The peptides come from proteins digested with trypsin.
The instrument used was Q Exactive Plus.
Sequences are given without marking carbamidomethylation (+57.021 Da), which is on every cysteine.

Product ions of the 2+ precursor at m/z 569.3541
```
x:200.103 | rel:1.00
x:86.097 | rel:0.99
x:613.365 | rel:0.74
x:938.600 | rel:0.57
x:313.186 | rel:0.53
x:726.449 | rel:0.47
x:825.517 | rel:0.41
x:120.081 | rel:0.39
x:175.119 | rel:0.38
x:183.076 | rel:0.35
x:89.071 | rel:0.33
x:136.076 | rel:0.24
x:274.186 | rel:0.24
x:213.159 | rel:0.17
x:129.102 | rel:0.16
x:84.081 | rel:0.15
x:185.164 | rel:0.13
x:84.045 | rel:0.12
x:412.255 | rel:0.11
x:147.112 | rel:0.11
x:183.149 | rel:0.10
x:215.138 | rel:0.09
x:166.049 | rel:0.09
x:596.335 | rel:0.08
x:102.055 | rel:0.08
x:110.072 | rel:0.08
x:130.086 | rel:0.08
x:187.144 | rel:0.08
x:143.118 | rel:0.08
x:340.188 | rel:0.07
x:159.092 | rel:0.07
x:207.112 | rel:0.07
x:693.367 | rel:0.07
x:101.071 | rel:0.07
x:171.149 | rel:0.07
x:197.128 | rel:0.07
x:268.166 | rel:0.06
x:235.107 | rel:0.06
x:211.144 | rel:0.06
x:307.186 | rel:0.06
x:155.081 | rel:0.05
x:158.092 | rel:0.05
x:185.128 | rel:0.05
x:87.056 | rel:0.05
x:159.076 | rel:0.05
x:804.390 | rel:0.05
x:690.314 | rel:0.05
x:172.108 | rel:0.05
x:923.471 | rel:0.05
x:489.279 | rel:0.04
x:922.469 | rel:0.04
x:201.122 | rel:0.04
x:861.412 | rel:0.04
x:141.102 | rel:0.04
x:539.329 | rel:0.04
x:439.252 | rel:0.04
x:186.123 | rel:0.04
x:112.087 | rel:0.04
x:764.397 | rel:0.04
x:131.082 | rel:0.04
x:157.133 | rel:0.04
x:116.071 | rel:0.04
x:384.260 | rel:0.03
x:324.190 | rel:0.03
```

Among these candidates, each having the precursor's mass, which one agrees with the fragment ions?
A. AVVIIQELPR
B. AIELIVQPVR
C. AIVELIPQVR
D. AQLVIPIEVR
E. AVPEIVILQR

D: AQLVIPIEVR.

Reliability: 0.99
Interpreted peaks: 175.119 = y1, 274.186 = y2, 613.365 = y5, 307.186 = y5^2+, 726.449 = y6, 825.517 = y7, 938.600 = y8, 200.103 = b2, 313.186 = b3, 412.255 = b4, 158.092 = y1-NH3, 596.335 = y5-NH3, 183.076 = b2-NH3, 172.108 = a2, 384.260 = a4, 183.149 = internal IP-CO, 185.164 = internal LV-CO, 211.144 = internal IP, 213.159 = internal LV, 340.188 = internal PIE, 439.252 = internal PIEV, 84.045 = immonium E-H2O, 86.097 = immonium L/I, 101.071 = immonium Q, 102.055 = immonium E, 112.087 = immonium R-NH3